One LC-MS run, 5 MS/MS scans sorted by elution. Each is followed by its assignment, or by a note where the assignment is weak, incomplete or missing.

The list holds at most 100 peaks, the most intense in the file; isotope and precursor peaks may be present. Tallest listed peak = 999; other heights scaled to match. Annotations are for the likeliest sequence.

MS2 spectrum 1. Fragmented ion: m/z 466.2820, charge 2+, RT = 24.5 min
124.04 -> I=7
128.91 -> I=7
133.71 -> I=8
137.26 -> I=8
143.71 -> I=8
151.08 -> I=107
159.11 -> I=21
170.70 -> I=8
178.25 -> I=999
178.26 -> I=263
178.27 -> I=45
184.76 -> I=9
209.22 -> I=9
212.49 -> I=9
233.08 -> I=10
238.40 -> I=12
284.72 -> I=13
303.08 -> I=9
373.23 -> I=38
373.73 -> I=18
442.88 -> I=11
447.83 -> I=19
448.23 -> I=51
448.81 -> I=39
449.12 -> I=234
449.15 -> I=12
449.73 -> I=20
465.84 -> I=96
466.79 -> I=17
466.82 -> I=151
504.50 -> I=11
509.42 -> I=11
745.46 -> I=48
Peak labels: -
Plausible peptides: unidentified

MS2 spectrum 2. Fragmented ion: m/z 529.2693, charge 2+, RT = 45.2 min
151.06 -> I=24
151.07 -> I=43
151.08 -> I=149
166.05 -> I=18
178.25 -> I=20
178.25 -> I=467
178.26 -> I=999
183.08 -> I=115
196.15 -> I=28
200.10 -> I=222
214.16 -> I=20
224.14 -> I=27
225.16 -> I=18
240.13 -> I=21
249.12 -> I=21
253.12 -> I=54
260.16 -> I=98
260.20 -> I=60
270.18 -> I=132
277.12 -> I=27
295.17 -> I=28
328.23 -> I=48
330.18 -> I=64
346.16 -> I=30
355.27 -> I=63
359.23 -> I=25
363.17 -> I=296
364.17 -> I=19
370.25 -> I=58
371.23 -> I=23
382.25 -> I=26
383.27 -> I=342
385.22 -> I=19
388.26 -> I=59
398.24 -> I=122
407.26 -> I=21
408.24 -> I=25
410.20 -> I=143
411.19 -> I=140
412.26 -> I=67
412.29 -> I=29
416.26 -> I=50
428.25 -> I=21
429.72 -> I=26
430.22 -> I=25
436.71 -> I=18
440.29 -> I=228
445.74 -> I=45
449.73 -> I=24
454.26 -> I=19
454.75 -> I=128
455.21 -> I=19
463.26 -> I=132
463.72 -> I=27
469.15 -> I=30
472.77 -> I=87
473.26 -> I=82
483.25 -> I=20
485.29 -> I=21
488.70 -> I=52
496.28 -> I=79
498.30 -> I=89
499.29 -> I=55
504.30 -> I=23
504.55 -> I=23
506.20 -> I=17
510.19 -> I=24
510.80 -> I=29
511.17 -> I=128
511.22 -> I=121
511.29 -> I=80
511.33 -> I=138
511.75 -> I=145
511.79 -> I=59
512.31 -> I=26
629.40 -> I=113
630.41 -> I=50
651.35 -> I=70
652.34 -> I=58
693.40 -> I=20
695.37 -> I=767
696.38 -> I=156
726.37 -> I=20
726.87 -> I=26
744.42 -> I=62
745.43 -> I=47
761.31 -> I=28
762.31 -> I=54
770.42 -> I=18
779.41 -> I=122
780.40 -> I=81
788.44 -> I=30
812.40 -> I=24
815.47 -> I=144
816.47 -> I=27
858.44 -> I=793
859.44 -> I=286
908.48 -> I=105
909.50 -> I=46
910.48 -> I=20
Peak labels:
- y(3)+ +HLI, 382.25
- y(4)+ +E, 511.29
- y(6)+ +PS, 695.37
- y(7)+ +Y, 858.44
- y(7)++, 429.72
- b(2)+ +AQ, 200.10
- b(3)+ +Y, 363.17
- b(8)++, 463.72
- b(2)-NH3+, 183.08
- b(8)-NH3++, 455.21
- b(3)+ M+1, 364.17
- y(7)++ M+1, 430.22
- y(6)+ M+1, 696.38
- y(7)+ M+1, 859.44
Plausible peptides: {"AQYPSEHLI": "80%"}

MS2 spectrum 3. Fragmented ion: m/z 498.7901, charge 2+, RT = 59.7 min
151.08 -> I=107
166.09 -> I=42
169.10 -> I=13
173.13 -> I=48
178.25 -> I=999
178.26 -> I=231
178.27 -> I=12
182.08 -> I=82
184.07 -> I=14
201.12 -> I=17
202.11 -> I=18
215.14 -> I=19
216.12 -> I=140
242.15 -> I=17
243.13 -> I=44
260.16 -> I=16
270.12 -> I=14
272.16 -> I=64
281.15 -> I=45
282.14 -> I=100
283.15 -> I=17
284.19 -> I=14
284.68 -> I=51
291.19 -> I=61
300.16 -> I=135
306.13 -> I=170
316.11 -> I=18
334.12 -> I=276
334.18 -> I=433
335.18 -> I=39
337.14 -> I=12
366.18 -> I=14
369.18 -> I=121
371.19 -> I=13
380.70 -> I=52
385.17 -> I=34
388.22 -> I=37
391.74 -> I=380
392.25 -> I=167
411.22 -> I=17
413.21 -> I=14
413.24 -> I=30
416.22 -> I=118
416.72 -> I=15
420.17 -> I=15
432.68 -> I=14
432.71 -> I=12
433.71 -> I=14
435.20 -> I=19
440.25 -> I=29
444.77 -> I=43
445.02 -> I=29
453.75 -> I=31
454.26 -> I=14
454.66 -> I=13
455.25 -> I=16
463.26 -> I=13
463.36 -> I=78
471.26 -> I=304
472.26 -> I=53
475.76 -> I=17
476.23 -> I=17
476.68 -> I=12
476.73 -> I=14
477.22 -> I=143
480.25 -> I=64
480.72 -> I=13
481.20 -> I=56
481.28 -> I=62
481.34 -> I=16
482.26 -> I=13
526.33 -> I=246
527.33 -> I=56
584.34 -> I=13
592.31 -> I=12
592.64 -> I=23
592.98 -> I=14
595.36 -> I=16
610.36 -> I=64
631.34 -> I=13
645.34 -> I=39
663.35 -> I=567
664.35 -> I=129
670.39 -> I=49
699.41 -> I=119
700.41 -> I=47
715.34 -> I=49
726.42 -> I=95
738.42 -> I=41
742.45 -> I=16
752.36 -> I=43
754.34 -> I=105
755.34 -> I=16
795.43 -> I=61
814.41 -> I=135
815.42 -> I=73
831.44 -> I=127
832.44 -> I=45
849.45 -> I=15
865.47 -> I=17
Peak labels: -
Plausible peptides: no peptide assigned
A peptide near this m/z would explain some peaks: ALSPQLQQL [z=2] - y(2)+ 260.16, b(3)+ 272.16, y(3)+ 388.22, b(6)+ 610.36, y(6)+ 726.42, b(7)+ 738.42

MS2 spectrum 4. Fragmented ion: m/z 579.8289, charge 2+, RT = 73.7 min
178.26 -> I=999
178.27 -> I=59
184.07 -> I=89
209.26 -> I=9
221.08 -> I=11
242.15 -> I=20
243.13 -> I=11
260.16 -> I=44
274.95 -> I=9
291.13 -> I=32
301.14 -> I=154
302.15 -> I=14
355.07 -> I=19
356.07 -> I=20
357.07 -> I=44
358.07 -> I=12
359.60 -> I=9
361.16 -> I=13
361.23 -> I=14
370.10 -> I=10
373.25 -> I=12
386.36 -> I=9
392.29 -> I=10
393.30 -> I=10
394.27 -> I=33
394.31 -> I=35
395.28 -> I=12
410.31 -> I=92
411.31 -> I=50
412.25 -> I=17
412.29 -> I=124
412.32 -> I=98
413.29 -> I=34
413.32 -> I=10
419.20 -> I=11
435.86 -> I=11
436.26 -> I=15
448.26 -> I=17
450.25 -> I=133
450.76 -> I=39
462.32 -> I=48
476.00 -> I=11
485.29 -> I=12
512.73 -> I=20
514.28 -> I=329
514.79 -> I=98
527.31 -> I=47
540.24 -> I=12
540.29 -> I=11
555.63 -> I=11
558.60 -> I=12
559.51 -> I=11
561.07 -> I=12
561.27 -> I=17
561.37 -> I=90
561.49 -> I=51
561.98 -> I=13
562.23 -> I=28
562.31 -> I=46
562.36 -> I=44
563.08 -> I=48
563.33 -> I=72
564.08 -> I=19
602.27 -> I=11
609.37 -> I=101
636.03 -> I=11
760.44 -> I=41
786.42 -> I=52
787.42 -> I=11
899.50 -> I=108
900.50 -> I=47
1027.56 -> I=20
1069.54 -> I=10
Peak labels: -
Plausible peptides: no reliable match

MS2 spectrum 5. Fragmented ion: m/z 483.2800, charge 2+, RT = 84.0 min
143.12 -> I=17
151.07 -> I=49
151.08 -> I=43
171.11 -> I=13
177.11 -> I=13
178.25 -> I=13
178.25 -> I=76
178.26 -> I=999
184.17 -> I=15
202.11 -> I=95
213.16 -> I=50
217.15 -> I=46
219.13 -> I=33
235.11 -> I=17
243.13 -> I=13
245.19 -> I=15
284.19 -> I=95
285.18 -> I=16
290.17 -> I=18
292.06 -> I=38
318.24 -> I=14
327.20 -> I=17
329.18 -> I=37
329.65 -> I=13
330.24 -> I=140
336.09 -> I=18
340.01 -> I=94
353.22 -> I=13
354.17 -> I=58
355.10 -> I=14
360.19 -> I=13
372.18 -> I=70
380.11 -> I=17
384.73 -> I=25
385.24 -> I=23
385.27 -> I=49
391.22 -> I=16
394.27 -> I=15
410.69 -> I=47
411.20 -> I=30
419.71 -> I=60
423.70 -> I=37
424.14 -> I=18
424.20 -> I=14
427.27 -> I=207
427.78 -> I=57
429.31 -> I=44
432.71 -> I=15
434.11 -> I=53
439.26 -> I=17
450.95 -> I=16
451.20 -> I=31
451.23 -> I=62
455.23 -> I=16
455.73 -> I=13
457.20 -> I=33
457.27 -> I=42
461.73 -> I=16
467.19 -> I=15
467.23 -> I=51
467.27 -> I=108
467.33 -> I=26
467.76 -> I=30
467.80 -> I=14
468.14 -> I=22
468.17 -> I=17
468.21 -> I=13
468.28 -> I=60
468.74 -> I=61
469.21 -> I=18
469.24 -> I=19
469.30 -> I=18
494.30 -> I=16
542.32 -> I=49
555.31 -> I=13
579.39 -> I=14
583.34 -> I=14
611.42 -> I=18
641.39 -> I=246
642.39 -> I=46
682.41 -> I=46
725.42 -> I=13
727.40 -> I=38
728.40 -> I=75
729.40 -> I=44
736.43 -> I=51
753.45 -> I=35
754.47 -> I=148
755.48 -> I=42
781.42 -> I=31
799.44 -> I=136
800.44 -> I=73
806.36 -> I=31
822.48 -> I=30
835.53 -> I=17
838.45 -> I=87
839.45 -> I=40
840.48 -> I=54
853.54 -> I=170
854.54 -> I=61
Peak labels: -
Plausible peptides: no reliable match

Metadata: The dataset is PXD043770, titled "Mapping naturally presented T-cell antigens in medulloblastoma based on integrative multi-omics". The origin of the sample is Homo sapiens. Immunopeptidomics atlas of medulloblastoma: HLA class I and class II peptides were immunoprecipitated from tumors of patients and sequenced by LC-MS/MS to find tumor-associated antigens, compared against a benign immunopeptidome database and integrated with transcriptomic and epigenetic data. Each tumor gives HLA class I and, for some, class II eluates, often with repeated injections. Data were acquired on peptides that had not been treated with a protease. Acquired on Orbitrap Fusion Lumos with CID.